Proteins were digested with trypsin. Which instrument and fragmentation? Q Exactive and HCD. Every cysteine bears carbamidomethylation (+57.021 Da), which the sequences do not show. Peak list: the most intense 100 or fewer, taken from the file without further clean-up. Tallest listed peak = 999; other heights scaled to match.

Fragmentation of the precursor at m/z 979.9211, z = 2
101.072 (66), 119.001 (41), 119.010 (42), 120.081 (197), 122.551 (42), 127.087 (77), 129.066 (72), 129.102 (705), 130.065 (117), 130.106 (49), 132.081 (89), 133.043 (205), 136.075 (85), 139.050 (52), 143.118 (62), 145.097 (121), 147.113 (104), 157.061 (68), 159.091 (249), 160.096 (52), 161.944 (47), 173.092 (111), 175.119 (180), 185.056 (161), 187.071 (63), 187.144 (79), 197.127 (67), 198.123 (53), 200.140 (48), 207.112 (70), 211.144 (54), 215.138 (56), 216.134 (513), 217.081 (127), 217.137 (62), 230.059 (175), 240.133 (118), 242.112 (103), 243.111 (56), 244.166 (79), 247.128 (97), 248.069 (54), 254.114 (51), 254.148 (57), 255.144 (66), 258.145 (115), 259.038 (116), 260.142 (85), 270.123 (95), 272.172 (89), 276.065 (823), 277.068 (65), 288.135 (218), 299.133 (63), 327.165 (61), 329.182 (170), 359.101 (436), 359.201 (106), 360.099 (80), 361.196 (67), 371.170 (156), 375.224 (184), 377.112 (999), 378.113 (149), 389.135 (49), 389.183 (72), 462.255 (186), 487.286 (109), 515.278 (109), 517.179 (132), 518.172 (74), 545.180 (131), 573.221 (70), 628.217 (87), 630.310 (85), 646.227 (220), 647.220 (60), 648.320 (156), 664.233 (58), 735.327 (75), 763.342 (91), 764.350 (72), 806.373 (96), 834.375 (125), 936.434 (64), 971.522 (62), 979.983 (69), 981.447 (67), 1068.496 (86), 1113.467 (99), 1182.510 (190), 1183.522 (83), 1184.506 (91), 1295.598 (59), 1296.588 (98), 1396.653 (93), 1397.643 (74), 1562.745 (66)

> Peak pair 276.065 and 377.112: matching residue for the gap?
For a gap of 101.047, the match is threonine (T), with residue mass 101.048.

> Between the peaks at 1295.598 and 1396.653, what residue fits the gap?
The spacing of 101.055 matches threonine (T), whose residue mass is 101.048.

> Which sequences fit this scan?
CDTWTINSFADGESKID (0.99)

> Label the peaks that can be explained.
m/z 247.128: y2 +ID
m/z 375.224: y3 +K
m/z 462.255: y4 +S
m/z 648.320: y6 +GE
m/z 763.342: y7 +D
m/z 834.375: y8 +A
m/z 1068.496: y10 +SF
m/z 1182.510: y11 +N
m/z 1295.598: y12 +I
m/z 1396.653: y13 +T
m/z 276.065: b2 +CD
m/z 377.112: b3 +T
m/z 664.233: b5 +WT
m/z 630.310: y6-H2O
m/z 359.101: b3-H2O
m/z 545.180: b4-H2O
m/z 646.227: b5-H2O
m/z 133.043: a1
m/z 248.069: a2
m/z 187.071: internal-AD
m/z 187.144: internal-TI-CO
m/z 197.127: internal-TI-H2O
m/z 198.123: internal-SK-H2O
m/z 215.138: internal-TI
m/z 216.134: internal-SK
m/z 217.081: internal-DT
m/z 270.123: internal-TW-H2O
m/z 288.135: internal-TW
m/z 329.182: internal-TIN
m/z 371.170: internal-TWT-H2O
m/z 389.183: internal-TWT
m/z 120.081: imm. F
m/z 159.091: imm. W
m/z 160.096: imm. W isotope
m/z 217.137: internal-SK isotope
m/z 277.068: b2 isotope
m/z 378.113: b3 isotope
m/z 764.350: y7 isotope
m/z 1183.522: y11 isotope